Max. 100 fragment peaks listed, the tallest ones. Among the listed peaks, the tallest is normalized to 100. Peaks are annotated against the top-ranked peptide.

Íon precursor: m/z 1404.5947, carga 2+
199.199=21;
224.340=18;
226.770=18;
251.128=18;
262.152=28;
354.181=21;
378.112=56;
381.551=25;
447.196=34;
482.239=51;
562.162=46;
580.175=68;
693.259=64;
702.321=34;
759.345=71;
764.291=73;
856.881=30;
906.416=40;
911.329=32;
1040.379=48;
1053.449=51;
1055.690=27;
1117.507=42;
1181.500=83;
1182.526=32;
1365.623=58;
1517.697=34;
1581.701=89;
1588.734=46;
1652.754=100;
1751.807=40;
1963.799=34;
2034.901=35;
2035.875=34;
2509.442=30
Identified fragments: 1652.754 y15, 1581.701 y14, 1181.500 y10, 759.345 y7, 1365.623 y12, 1053.449 y9, 482.239 y4, 1117.507 y10-CH4SO, 1751.807 y16, 906.416 y8, 702.321 y6, 447.196 internal DIAM[Oxidation], 262.152 y2
What it could be:
#1 C[Carbamidomethyl]YASDIAM[Oxidation]EVASEAIQM[Oxidation]FGGYGYSR (confidence 0.90)
Intensity explained: 47%
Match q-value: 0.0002
From protein: Acyl-CoA dehydrogenase, C-terminal domain protein (ANACAC_01346, B0MCQ4)
Residues: 319-343
Taxon: Anaerostipes caccae

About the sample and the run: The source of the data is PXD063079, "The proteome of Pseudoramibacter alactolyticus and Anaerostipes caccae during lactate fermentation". Species listed for the study: Anaerostipes caccae and Pseudoramibacter alactolyticus. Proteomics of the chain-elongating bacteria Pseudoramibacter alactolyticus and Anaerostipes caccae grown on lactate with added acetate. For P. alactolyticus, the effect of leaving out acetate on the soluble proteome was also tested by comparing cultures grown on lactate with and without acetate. Proteins were cut into peptides with trypsin. Instrument: Q Exactive (fragmentation by HCD).